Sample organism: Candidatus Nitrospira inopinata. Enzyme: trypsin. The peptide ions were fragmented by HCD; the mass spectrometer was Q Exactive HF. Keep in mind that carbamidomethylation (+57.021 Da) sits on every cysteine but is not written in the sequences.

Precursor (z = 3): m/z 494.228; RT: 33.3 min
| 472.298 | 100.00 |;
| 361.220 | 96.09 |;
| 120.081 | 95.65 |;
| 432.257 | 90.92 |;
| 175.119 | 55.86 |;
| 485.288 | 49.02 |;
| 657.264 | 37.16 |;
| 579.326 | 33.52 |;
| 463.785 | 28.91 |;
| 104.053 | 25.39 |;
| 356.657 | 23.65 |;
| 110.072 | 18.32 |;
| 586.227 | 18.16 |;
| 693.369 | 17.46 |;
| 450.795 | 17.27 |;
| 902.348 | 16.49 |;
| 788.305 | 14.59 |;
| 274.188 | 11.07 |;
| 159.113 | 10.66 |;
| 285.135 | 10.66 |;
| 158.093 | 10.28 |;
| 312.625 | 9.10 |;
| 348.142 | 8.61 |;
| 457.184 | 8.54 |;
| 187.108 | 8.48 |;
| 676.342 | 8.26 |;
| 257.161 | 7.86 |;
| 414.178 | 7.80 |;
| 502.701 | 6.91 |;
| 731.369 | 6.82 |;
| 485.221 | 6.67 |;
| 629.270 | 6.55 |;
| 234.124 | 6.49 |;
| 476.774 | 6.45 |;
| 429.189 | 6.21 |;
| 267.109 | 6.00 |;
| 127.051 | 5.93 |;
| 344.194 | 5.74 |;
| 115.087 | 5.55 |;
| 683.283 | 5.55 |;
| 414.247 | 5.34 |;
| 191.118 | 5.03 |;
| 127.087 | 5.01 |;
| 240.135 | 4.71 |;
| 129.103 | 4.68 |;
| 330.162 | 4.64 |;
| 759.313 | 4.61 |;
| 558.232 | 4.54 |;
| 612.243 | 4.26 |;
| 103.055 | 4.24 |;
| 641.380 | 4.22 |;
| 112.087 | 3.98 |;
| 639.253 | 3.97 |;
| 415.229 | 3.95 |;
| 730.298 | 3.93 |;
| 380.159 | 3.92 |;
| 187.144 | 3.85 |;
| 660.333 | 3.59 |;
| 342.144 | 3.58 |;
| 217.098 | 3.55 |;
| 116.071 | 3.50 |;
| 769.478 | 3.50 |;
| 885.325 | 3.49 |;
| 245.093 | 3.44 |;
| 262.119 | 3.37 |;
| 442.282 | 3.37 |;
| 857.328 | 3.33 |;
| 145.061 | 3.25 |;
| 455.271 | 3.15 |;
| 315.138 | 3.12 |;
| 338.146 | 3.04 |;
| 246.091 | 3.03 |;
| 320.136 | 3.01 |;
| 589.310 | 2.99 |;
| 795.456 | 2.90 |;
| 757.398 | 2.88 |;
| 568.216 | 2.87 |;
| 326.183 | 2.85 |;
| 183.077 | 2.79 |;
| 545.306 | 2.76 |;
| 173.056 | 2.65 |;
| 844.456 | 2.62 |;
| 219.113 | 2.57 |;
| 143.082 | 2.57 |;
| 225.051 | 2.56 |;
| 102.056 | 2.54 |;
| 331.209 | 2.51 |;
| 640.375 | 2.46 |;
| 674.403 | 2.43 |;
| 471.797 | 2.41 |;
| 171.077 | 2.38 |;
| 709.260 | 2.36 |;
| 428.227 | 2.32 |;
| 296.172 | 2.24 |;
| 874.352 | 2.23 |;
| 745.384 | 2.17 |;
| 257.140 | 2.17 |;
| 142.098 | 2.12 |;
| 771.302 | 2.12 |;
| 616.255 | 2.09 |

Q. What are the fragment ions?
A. 175.119 is y1; 274.188 is y2; 361.220 is y3; 432.257 is y4; 579.326 is y5; 693.369 is y6; 173.056 is b2; 457.184 is b4; 586.227 is b5; 657.264 is b6; 788.305 is b7; 902.348 is b8; 158.093 is y1-NH3; 257.161 is y2-NH3; 344.194 is y3-NH3; 414.247 is y4-H2O; 415.229 is y4-NH3; 676.342 is y6-NH3; 568.216 is b5-H2O; 639.253 is b6-H2O; 885.325 is b8-NH3; 145.061 is a2; 429.189 is a4; 558.232 is a5; 629.270 is a6; 874.352 is a8; 159.113 is internal SV-CO; 187.108 is internal SV; 191.118 is internal FA-CO; 219.113 is internal FA; 234.124 is internal NF-CO; 246.091 is internal MN; 257.140 is internal FH-CO; 262.119 is internal NF; 267.109 is internal HE; 285.135 is internal FH; 320.136 is internal HEA-H2O; 338.146 is internal HEA; 414.178 is internal FHE; 102.056 is immonium E; 104.053 is immonium M; 110.072 is immonium H; 112.087 is immonium R-NH3; 120.081 is immonium F

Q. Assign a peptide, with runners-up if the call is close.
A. GDFHEAMNFASVR, 99%

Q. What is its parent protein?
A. Putative Pyruvate dehydrogenase E1 component, subunit alpha (NITINOP_0949, A0A0S4KU64), residues 158 to 170.

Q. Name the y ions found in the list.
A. y1, y2, y3, y4, y5 and y6.

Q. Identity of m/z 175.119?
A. At m/z 175.119 the ion is y1, which denotes the last residue (R), charge 1+.

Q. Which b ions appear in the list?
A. b2, b4, b5, b6, b7 and b8.